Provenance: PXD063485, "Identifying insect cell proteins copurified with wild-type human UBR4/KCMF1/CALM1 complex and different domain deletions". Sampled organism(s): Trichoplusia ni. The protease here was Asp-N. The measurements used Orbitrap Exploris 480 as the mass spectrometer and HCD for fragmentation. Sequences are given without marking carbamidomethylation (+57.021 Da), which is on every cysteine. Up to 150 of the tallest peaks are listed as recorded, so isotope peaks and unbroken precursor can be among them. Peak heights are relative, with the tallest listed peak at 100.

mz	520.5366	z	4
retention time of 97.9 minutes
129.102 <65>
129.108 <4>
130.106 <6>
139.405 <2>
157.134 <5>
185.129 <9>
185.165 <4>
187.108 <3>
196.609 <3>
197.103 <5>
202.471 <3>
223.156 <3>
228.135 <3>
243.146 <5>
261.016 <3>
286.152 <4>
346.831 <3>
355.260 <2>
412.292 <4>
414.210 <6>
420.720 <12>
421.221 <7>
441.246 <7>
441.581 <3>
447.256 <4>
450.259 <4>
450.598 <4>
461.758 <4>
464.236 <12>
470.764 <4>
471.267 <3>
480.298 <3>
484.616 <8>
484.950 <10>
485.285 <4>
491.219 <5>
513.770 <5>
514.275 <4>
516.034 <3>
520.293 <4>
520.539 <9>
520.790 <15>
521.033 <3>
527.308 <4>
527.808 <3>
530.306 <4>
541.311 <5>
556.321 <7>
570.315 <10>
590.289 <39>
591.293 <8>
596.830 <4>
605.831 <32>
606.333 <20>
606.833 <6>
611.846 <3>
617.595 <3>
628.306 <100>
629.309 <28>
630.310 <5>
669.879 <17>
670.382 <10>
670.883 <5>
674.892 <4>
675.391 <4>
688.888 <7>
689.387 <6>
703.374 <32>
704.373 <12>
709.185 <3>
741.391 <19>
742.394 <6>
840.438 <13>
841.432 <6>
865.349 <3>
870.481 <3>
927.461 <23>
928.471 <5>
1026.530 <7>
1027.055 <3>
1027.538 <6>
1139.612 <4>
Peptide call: (ac)-SRQVDIKALVSHIVRGDGS
Confidence in the match: 99%
Modified residues: acetylation on the N-terminus; Chemical formula: C88H151N29O29; Protein match: Zinc finger protein 91-like (LOC113507241, A0A7E5X0B4); Residues: 2-20; Residues the ladder does not order: S1-R2, V4-D5, R15-S19
Ion assignments:
157.134,internal-AL-CO
185.129,internal-AL
187.108,internal-VS
228.135,internal-QV
286.152,b2
412.292,internal-KALV
414.210,b3
420.720,y8(2+)
421.221,y8(2+)+i
461.758,b8-H2O(2+)
464.236,y9(2+)
470.764,b8(2+)
471.267,b8(2+)+i
484.616,y14(3+)
484.950,y14(3+)+i
485.285,y14(3+)+2i
491.219,y5
513.770,y10(2+)
514.275,y10(2+)+i
516.034,prec-H2O(4+)
520.539,prec(4+)
520.790,prec(4+)+i
527.308,b9(2+)
527.808,b9(2+)+i
530.306,b14(3+)
570.315,y11(2+)
590.289,y6
591.293,y6+i
596.830,y12-H2O(2+)
605.831,y12(2+)
606.333,y12(2+)+i
606.833,y12(2+)+2i
611.846,b11-NH3(2+)
628.306,b5
629.309,b5+i
630.310,b5+2i
669.879,y13(2+)
670.382,y13(2+)+i
670.883,y13(2+)+2i
688.888,b12(2+)
689.387,b12(2+)+i
703.374,y7
704.373,y7+i
741.391,b6
742.394,b6+i
840.438,y8
927.461,y9
928.471,y9+i
1026.530,y10
1027.538,y10+i
1139.612,y11